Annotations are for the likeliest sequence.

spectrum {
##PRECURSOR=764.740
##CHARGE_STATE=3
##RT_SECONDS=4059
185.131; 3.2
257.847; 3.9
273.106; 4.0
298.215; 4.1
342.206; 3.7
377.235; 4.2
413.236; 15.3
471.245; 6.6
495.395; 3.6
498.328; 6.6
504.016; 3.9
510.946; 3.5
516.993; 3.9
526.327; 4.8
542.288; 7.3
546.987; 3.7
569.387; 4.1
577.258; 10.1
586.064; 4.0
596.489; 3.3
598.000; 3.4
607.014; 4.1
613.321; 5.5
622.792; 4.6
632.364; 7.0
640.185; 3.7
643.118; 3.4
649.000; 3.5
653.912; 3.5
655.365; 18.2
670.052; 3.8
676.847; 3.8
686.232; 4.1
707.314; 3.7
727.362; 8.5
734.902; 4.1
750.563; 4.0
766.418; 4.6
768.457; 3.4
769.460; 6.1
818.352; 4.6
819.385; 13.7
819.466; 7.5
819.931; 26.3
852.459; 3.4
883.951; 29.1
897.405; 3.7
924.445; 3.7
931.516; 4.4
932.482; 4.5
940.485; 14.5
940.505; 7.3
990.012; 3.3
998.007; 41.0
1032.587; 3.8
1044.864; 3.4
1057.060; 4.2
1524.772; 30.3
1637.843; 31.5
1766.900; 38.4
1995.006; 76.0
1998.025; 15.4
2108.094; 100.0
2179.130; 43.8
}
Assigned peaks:
- 577.258: y5
- 819.385: y7 +LE
- 932.482: y8 +L
- 676.847: y11²⁺ +YRT
- 727.362: y12²⁺ +T
- 1524.772: y13 +A
- 1637.843: y14 +I
- 1766.900: y15 +E
- 883.951: y15²⁺
- 940.485: y16²⁺ +L
- 1995.006: y17 +D
- 998.007: y17²⁺
- 2108.094: y18 +L
- 2179.130: y19 +A
- 185.131: b2 +LA
- 298.215: b3 +L
- 413.236: b4 +D
- 526.327: b5 +L
- 655.365: b6 +E
- 768.457: b7 +I
- 498.328: a5
- 471.245: internal-LDLE
Leading candidate: LALDLEIATYRTLLEGEESR (prob. 99%)
Modifications: none
Chemical formula: C100H166N26O35
Monoisotopic mass: 2291.2009 Da
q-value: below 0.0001
Source protein: Keratin, type II cytoskeletal 1 (KRT1, P04264)
Protein positions: 473-492
Residues whose order the peaks leave open: Y10-T12, L14-E15, G16-R20

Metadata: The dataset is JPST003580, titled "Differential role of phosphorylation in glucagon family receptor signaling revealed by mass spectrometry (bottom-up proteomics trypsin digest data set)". The specimen is from Homo sapiens. Conditions of this sample: strain: FreeStyle 293-F; material: cells; treatment: vehicle (DMSO); time: 10 min. The protease used was trypsin.